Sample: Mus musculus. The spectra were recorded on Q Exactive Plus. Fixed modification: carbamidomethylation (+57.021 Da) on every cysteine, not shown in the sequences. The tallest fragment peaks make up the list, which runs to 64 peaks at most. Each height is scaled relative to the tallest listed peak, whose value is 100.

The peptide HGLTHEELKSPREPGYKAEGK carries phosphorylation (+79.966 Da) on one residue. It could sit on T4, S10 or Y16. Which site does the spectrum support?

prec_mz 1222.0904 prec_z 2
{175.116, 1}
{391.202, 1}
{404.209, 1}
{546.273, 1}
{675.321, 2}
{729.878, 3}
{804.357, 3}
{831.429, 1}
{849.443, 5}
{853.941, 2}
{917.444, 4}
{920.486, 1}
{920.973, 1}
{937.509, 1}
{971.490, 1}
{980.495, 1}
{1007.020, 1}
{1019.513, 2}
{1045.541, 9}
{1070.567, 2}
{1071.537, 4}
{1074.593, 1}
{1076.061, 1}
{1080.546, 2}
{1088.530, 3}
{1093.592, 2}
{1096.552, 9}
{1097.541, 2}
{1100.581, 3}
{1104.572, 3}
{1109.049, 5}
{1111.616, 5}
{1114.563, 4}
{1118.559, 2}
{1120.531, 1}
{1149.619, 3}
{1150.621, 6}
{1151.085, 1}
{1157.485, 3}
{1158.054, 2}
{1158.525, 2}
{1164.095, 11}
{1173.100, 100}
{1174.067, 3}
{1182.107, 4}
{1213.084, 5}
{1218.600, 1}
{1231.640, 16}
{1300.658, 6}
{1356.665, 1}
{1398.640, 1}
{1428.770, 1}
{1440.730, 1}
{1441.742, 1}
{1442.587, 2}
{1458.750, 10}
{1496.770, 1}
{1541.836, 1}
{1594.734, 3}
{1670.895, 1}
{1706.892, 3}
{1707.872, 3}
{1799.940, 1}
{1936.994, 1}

What is seen for b7 at 804.357, b8 at 917.444 and b9 at 1045.541 fits S10 and does not fit T4. Putting the modification on S10 matches y8 at 849.443 and y11 at 1231.640; putting it on Y16 does not. S10 carries the modification: HGLTHEELKS(ph)PREPGYKAEGK.

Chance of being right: 0.99
Matched peaks: {"b4-H2O": 391.202, "y4": 404.209, "b5": 546.273, "b6": 675.321, "b7": 804.357, "y8-H2O": 831.429, "y8": 849.443, "b8": 917.444, "b17-H3PO4^2": 971.490, "b18-H3PO4^2": 1007.020, "y18-H3PO4^2": 1019.513, "b9": 1045.541, "b19-H3PO4^2": 1071.537, "y19-H3PO4^2": 1076.061, "y20-H3PO4^2": 1104.572, "b10-H3PO4": 1114.563, "b19^2": 1120.531, "parent-H3PO4^2": 1173.100, "parent-H2O^2": 1213.084, "y11": 1231.640, "y12-H3PO4": 1300.658, "y12": 1398.640, "y13-H3PO4": 1428.770, "b13-H3PO4": 1496.770, "y14-H3PO4": 1541.836, "b13": 1594.734, "y15-H3PO4": 1670.895, "y16-H3PO4": 1799.940, "y17-H3PO4": 1936.994}